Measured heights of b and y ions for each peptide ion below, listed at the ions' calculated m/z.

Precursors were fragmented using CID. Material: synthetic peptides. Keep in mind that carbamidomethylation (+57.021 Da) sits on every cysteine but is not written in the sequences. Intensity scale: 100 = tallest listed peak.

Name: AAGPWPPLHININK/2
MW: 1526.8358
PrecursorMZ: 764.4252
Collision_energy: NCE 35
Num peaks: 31
261.156 4 y2
297.156 2 b4
374.240 2 y3
426.259 1 y7^2+
464.245 1 b9^2+
483.235 15 b5
488.283 14 y4
523.311 17 y9^2+
577.809 1 b11^2+
580.288 3 b6
601.367 6 y5
616.351 5 y10^2+
634.351 3 b12^2+
664.877 18 y11^2+
677.341 4 b7
691.372 8 b13^2+
693.388 51 y12^2+
728.907 7 y13^2+
738.426 11 y6
790.425 4 b8
851.510 2 y7
927.484 8 b9
948.562 13 y8
1040.568 14 b10
1045.615 100 y9
1154.611 4 b11
1231.695 3 y10
1267.695 11 b12
1328.747 1 y11
1381.738 5 b13
1385.769 1 y12

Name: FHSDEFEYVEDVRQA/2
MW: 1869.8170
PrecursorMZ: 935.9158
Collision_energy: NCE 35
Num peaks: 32
285.135 21 b2
372.167 2 b3
374.215 18 y3
473.283 77 y4
487.194 8 b4
490.246 1 y8^2+
528.209 2 b8^2+
577.743 3 b9^2+
588.310 27 y5
616.236 14 b5
628.301 1 y10^2+
642.264 1 b10^2+
717.353 42 y6
749.312 4 b12^2+
750.336 1 y12^2+
763.305 21 b6
816.421 37 y7
862.382 40 y14^2+
891.392 54 b14^2+
892.347 71 b7
979.484 50 y8
1055.411 32 b8
1108.527 33 y9
1154.479 46 b9
1255.595 33 y10
1283.521 27 b10
1384.638 14 y11
1398.548 75 b11
1497.617 26 b12
1499.665 21 y12
1586.697 100 y13
1653.718 2 b13

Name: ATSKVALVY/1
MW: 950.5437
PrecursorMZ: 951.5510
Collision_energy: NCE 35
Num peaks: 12
281.150 1 y2
388.219 1 b4
394.234 1 y3
465.271 1 y4
487.287 6 b5
558.325 4 b6
564.339 1 y5
671.409 23 b7
692.434 1 y6
770.477 100 b8
779.466 1 y7
880.514 1 y8

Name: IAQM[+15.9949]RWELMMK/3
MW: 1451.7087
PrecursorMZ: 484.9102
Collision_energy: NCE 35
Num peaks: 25
147.113 1 y1
185.128 9 b2
205.101 1 y3^2+
278.153 1 y2
308.665 1 b5^2+
313.187 2 b3
326.164 1 y5^2+
401.705 3 b6^2+
409.194 2 y3
419.204 1 y6^2+
460.222 2 b4
466.226 13 b7^2+
497.254 3 y7^2+
522.278 6 y4
570.772 14 y8^2+
588.289 2 b9^2+
634.801 100 y9^2+
651.320 2 y5
653.809 4 b10^2+
670.320 85 y10^2+
802.403 1 b6
837.400 1 y6
931.445 1 b7
1044.530 1 b8
1175.570 1 b9

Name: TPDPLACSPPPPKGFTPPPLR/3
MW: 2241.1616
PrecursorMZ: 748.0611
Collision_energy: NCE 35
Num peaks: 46
290.184 1 y5^2+
314.135 9 b3
340.708 1 y6^2+
385.256 1 y3
411.187 1 b4
414.242 1 y7^2+
482.309 2 y4
506.801 2 y9^2+
524.271 4 b5
555.327 3 y10^2+
579.361 21 y5
595.309 7 b6
603.853 18 y11^2+
652.380 25 y12^2+
680.409 12 y6
700.906 58 y13^2+
708.353 6 b14^2+
744.422 1 y14^2+
755.339 2 b7
781.887 3 b15^2+
824.437 51 y15^2+
827.477 5 y7
832.411 5 b16^2+
842.371 10 b8
859.956 41 y16^2+
884.499 18 y8
916.498 11 y17^2+
929.464 10 b18^2+
939.424 3 b9
965.024 100 y18^2+
977.990 1 b19^2+
1012.594 3 y9
1022.538 29 y19^2+
1034.532 4 b20^2+
1036.477 3 b10
1071.064 1 y20^2+
1109.647 6 y10
1133.530 1 b11
1206.699 5 y11
1303.752 3 y12
1358.677 1 b13
1400.805 2 y13
1487.837 1 y14
1562.767 1 b15
1647.868 1 y15
1663.815 1 b16